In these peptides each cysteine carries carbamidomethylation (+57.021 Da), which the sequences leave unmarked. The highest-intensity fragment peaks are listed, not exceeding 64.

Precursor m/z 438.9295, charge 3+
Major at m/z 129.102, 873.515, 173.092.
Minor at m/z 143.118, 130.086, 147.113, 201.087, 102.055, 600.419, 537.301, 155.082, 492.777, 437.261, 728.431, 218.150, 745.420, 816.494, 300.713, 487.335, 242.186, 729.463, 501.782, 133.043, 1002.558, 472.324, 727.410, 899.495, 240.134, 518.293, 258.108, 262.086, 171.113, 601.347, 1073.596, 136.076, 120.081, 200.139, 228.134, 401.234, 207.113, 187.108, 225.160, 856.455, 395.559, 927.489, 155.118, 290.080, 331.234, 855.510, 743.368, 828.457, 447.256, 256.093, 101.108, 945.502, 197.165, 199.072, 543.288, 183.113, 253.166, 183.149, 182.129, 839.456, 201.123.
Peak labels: 101.108 imm K, 102.055 imm E, 129.102 y(1)-H2O, 130.086 y(1)-NH3, 147.113 y(1), 200.139 y(2)-H2O, 201.123 y(2)-NH3, 218.150 y(2), 225.160 b(2)-NH3, 242.186 b(2), 258.108 AEG internal, 300.713 y(5)²⁺, 331.234 y(3), 401.234 y(11)³⁺, 437.261 y(8)²⁺, 487.335 y(4), 492.777 b(9)²⁺, 501.782 y(9)²⁺, 537.301 y(10)²⁺, 600.419 y(5), 601.347 y(11)²⁺, 729.463 y(6), 816.494 y(7), 855.510 y(8)-H2O, 873.515 y(8), 1002.558 y(9), 1073.596 y(10)
Proposed peptide: LKAEGSEIRLAK
Confidence: high, 99%
Modifications: none; Formula: C57H103N17O18; Monoisotopic mass: 1313.7667 Da; From protein: Protein disulfide-isomerase (P4hb, P09103); Location: 72-83

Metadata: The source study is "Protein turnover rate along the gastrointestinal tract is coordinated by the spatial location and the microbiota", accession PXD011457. The sample comes from Mus musculus. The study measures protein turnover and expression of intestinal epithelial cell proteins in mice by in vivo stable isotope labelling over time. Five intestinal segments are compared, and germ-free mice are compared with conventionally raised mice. Sample details: fraction: SAX fraction pH 11. The proteins underwent trypsin digestion. Precursors were fragmented using HCD.